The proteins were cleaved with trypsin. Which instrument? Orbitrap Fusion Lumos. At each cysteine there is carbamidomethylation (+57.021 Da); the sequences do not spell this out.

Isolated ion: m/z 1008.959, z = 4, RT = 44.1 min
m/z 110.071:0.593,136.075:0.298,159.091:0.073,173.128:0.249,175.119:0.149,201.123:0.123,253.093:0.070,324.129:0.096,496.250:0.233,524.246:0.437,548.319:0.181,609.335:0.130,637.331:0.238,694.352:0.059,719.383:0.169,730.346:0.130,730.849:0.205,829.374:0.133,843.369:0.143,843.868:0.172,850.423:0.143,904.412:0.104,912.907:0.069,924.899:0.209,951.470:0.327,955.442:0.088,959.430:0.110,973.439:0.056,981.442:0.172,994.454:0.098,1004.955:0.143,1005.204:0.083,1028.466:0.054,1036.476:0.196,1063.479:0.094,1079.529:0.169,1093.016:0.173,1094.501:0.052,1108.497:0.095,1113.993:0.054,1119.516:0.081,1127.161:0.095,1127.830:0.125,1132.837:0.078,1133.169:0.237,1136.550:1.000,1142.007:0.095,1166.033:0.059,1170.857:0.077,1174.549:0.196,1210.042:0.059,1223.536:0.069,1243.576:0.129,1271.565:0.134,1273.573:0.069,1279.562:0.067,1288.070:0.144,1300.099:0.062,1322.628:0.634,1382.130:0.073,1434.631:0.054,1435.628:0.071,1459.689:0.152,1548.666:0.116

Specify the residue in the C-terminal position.
Arginine [R].

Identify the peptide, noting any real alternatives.
SIADHIGGQDNYYNHYIYTGYQHWGQTMGNPLYR (prob. 0.99)

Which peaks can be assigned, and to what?
immonium H at 110.071; immonium Y at 136.075; immonium W at 159.091; a2 at 173.128; y1 at 175.119; b2 at 201.123; internal-DH at 253.093; internal-ADH at 324.129; a5 at 496.250; b5 at 524.246; y4 at 548.319; a6 at 609.335; b6 at 637.331; b7 at 694.352; y6 at 719.383; y12(2+) at 730.346; y12(2+) 13C at 730.849; b15(2+) at 843.369; b15(2+) 13C at 843.868; y7 at 850.423; y15(2+) at 904.412; b16(2+) at 924.899; y8 at 951.470; b17(2+) at 981.442; b10 at 994.454; y17(2+) at 1036.476; y9 at 1079.529; y18(2+) at 1093.016; b11 at 1108.497; y10-NH3 at 1119.516; y28(3+) at 1132.837; y28(3+) 13C at 1133.169; y10 at 1136.550; b20(2+) at 1142.007; y19-NH3(2+) at 1166.033; y19(2+) at 1174.549; b21(2+) at 1223.536; a12 at 1243.576; b12 at 1271.565; y21(2+) at 1300.099; y11 at 1322.628; b13 at 1434.631; b13 13C at 1435.628; y12 at 1459.689; b14 at 1548.666

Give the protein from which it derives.
Capsule assembly Wzi family protein (CTM53_02080, A0AAJ3VDK2), residues 386 to 419; number of other genes with the same peptide: 11.

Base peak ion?
The peak at m/z 1136.550 comes from y10, that is, the last 10 residues (GQTMGNPLYR), charge 1+.

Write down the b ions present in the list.
b2, b5, b6, b7, b10, b11, b12, b13, b14, b15, b16, b17, b20 and b21.